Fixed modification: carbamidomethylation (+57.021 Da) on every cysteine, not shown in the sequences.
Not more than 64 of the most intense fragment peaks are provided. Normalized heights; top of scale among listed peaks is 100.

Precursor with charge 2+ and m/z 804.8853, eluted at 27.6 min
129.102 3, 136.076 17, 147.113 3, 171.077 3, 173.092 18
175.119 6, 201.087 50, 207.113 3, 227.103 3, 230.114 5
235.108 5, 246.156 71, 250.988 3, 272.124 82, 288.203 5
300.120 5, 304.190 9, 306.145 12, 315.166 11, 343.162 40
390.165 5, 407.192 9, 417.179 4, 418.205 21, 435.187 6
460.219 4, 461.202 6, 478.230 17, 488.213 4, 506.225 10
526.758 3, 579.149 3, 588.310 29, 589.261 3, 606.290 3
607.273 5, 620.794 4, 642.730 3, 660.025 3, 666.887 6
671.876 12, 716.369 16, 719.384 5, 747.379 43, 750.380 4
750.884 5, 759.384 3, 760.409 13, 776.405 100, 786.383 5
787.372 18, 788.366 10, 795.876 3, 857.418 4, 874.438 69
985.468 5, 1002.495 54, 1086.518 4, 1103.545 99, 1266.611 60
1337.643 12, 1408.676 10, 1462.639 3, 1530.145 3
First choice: AEAAYTQASQGLGDAR - 0.99
Modifications: none | Elemental formula: C66H105N21O26 | Monoisotopic mass: 1607.7540 Da | Backbone bonds with an ion: 11 of 15 | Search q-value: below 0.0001 | Protein: Chromosome partition protein Smc (smc, Q0KA09) | Residues: 690-705 | Taxon: Cupriavidus necator | Observed mass: 1607.756 Da | Residues the ladder does not order: A1-E2, A8-S9, G11-L12, G13-D14
Marked peaks: 1103.545 [y11] | 272.124 [b3] | 246.156 [y2] | 874.438 [y9] | 1266.611 [y12] | 1002.495 [y10] | 201.087 [b2] | 343.162 [b4] | 588.310 [y6] | 418.205 [y4] | 173.092 [a2] | 136.076 [immonium Y] | 478.230 [a5] | 716.369 [y7] | 1337.643 [y13] | 306.145 [int. AAY] | 315.166 [a4] | 1408.676 [y14] | 506.225 [b5] | 407.192 [int. AAYT] | 175.119 [y1] | 435.187 [int. EAAY] | 985.468 [y10-NH3] | 607.273 [b6] | 230.114 [int. TQ] | 235.108 [int. AY] | 857.418 [y9-NH3] | 1086.518 [y11-NH3] | 488.213 [b5-H2O] | 795.876 [precursor-H2O++] | 589.261 [b6-H2O] | 207.113 [int. AY-CO]

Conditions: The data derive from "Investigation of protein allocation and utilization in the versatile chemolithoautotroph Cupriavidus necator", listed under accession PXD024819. Species of origin: Cupriavidus necator H16. Sample conditions: strain: H16 (DSM 428); genome: GCA_000009285.2; material: whole cells; setting: chemostat steady state; medium: minimal medium, ammonium limitation (fructose carbon source); dilution rate: 0.20 per hour. Proteins were proteolysed with trypsin. Acquired on Q Exactive HF with HCD.